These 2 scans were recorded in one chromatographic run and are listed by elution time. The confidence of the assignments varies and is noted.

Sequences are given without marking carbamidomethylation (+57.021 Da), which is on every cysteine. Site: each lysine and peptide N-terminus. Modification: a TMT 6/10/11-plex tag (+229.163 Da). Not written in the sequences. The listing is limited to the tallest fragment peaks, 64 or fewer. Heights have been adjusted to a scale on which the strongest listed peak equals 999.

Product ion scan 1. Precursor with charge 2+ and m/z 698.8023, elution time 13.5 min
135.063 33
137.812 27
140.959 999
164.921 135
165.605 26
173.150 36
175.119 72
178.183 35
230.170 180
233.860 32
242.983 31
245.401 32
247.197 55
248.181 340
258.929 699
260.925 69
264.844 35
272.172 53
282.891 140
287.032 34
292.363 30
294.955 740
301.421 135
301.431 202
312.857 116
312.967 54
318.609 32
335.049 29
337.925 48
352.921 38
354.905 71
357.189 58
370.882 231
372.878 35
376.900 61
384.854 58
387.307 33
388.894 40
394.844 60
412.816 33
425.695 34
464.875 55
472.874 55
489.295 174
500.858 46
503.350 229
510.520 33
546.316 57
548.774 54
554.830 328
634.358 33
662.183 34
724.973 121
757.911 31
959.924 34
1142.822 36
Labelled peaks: -
Peptide: unidentified
Observed mass: 1395.590 Da

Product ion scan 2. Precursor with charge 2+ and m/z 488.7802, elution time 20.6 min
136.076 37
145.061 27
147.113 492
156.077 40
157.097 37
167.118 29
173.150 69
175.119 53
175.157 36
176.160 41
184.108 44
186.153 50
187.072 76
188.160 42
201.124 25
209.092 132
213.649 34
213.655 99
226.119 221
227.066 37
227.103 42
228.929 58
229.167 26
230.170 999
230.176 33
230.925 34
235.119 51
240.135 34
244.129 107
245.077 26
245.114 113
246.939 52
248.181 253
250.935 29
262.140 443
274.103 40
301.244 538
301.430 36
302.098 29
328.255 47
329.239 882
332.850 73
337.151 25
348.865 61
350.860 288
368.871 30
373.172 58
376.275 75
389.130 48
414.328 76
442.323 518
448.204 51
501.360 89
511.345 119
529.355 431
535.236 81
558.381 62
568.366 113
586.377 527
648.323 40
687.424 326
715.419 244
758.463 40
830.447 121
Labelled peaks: -
Peptide: no reliable match
Observed mass: 975.546 Da

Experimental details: Sampled organism(s): Mus musculus. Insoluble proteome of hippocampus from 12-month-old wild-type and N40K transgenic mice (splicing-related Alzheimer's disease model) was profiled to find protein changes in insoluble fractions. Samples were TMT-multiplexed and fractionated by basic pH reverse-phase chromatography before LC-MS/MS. Conditions of this sample: run type: fraction series; material: hippocampus; time: 12 months of age; extract: RIPA-insoluble fraction (8 M urea, 2% SDS); tmt mix: wild type and N40K transgenic; fraction: 33. Cleaved with trypsin. Precursors were fragmented using HCD; instrument: Q Exactive HF.